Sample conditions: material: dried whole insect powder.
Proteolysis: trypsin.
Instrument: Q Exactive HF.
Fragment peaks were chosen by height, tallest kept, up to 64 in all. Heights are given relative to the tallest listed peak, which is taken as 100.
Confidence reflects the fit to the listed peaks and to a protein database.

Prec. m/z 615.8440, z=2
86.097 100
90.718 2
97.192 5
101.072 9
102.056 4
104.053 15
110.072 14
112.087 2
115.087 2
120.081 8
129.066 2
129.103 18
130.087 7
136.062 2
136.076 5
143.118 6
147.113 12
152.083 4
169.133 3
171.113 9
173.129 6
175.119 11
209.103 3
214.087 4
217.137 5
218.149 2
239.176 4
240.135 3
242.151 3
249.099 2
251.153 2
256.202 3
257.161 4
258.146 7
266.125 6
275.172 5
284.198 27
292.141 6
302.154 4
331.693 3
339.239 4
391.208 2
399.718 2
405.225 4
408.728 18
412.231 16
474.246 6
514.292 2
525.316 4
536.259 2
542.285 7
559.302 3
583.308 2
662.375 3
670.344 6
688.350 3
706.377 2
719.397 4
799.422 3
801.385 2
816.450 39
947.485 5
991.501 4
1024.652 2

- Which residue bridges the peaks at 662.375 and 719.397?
  The step is 57.022; glycine (G) has residue mass 57.021 and matches it.

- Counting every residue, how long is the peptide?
  11 amino acid residues.

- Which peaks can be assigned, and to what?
  147.113: y1 +K | 275.172: y2 +Q | 412.231: y3 +H | 525.316: y4 +I | 662.375: y5 +H | 331.693: y5(2+) | 719.397: y6 +G | 816.450: y7 +P | 408.728: y7(2+) | 947.485: y8 +M | 474.246: y8(2+) | 559.302: y10(2+) +GI | 171.113: b2 +IG | 284.198: b3 +I | 706.377: b7 | 129.103: y1-18 | 130.087: y1-17 | 257.161: y2-18 | 258.146: y2-17 | 799.422: y7-17 | 143.118: a2 | 256.202: a3 | 251.153: internal HI | 266.125: internal HQ | 292.141: internal PGH | 302.154: internal GIM | 405.225: internal PGHI | 542.285: internal PGHIH | 670.344: internal PGHIHQ | 86.097: immonium L/I | 101.072: immonium Q | 104.053: immonium M | 110.072: immonium H

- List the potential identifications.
  IGIMPGHIHQK
Conf.: high